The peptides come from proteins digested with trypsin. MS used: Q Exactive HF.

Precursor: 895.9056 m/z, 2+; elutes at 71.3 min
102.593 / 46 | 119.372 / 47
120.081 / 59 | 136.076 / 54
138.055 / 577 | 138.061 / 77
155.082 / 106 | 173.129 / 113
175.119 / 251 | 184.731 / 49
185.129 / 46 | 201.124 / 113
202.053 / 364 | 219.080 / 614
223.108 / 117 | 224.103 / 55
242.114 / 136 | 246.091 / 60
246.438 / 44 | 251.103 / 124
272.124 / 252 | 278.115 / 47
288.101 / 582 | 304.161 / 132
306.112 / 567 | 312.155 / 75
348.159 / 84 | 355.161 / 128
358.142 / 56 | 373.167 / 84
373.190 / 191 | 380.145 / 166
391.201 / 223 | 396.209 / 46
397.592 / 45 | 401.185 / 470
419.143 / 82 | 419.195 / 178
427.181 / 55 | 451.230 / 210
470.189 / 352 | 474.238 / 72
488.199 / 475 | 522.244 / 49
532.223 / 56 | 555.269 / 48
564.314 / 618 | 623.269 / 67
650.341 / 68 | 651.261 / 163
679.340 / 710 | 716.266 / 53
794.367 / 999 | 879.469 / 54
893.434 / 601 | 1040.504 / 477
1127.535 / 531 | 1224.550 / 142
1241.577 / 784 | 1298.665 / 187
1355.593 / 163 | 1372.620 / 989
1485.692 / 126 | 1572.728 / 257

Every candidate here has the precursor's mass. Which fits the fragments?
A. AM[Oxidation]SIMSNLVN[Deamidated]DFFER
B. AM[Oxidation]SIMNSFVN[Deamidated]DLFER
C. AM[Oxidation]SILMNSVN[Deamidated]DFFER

Answer B: AM[Oxidation]SIMNSFVN[Deamidated]DLFER. Matched b and y ion counts: 11 for A, 16 for B and 9 for C.

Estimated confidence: firm, 99%
Peak assignments: 120.081 is Imm-F; 155.082 is b2-CH4SO+; 173.129 is internal SI-CO; 175.119 is y1+; 201.124 is internal SI; 219.080 is b2+; 242.114 is b3-CH4SO+; 246.091 is internal MN; 278.115 is a3+; 288.101 is b3-H2O+; 304.161 is y2+; 306.112 is b3+; 348.159 is internal M[Oxidation]SI; 391.201 is a4+; 401.185 is b4-H2O+; 419.195 is b4+; 451.230 is y3+; 532.223 is b5-H2O+; 555.269 is y9-H2O++; 564.314 is y4+; 679.340 is y5+; 794.367 is y6+; 893.434 is y7+; 1040.504 is y8+; 1127.535 is y9+; 1224.550 is y10-NH3+; 1241.577 is y10+; 1355.593 is y11-NH3+; 1372.620 is y11+; 1485.692 is y12+; 1572.728 is y13+